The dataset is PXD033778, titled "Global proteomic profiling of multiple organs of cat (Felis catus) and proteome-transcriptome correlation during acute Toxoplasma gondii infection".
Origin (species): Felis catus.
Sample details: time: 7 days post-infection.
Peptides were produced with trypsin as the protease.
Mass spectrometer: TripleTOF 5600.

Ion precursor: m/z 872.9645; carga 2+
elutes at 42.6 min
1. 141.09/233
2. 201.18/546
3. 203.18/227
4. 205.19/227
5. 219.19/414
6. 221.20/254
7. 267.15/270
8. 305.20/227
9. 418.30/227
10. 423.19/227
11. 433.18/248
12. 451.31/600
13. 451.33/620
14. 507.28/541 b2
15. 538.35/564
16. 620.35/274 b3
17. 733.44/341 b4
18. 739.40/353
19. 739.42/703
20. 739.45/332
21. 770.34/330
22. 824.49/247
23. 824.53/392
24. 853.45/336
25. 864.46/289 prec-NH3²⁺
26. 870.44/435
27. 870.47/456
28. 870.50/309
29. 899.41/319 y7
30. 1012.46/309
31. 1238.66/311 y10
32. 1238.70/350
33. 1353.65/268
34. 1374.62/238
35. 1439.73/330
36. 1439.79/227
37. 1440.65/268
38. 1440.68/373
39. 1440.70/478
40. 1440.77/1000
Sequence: (+304.21)-SDLLLEGFNNYR [very likely]
PTMs: an iTRAQ 8-plex tag on the N-terminus | Chemical formula: C71[13C]7H121N20[15N]O24 | Theoretical neutral mass: 1743.9099 Da | Mass error: +2.6 ppm | Source protein: Myosin heavy chain 10 (MYH10, A0ABI7Z1Y0) | Residues: 297-308 | Species: Felis catus | Neutral mass: 1743.914 Da